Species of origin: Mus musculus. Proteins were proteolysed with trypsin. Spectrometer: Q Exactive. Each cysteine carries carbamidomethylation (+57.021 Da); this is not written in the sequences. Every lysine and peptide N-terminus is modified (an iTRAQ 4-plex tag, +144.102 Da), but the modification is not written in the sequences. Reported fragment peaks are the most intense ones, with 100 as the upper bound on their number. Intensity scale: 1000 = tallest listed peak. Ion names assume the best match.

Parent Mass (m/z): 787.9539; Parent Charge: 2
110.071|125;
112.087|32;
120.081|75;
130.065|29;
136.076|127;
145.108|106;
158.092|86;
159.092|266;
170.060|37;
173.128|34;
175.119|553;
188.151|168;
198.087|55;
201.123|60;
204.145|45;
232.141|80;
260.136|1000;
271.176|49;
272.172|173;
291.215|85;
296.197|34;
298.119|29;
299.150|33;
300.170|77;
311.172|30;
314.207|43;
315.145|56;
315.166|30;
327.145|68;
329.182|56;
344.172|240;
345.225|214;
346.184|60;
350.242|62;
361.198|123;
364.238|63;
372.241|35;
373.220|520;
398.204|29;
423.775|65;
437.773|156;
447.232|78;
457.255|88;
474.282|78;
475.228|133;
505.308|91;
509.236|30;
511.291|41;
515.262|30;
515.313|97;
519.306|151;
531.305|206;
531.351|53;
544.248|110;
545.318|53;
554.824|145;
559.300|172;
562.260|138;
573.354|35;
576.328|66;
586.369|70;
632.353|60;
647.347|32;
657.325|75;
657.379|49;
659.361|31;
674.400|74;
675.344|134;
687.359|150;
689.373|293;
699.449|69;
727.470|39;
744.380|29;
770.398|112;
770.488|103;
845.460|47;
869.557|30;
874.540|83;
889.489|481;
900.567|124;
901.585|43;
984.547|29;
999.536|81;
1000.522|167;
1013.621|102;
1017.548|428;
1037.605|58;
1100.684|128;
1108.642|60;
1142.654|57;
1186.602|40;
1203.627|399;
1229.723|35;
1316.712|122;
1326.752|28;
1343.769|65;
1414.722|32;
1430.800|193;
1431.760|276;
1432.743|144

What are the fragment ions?
175.119: y1 +R, 361.198: y2 +W, 474.282: y3 +L, 573.354: y4 +V, 674.400: y5 +T, 900.567: y7 +LI, 1100.684: y9 +SL, 1229.723: y10 +E, 1343.769: y11 +N, 232.141: b1 +S, 346.184: b2 +N, 475.228: b3 +E, 562.260: b4 +S, 675.344: b5 +L, 158.092: y1-NH3, 344.172: y2-NH3, 457.255: y3-NH3, 657.379: y5-NH3, 1326.752: y11-NH3, 544.248: b4-H2O, 984.547: b8-H2O, 204.145: a1, 447.232: a3, 647.347: a5, 296.197: internal SLL-H2O, 314.207: internal SLL, 112.087: imm. R-NH3, 159.092: imm. W, 145.108: tag ion

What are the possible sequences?
  SNESLLITVLWR, probability 99%

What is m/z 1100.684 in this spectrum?
m/z 1100.684 = y9; the last 9 residues (SLLITVLWR), charge 1+.

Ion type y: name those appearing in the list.
y1, y2, y3, y4, y5, y7, y9, y10 and y11.

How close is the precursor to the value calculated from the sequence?
The deviation from the calculated m/z of 787.9548 is -1.1 ppm.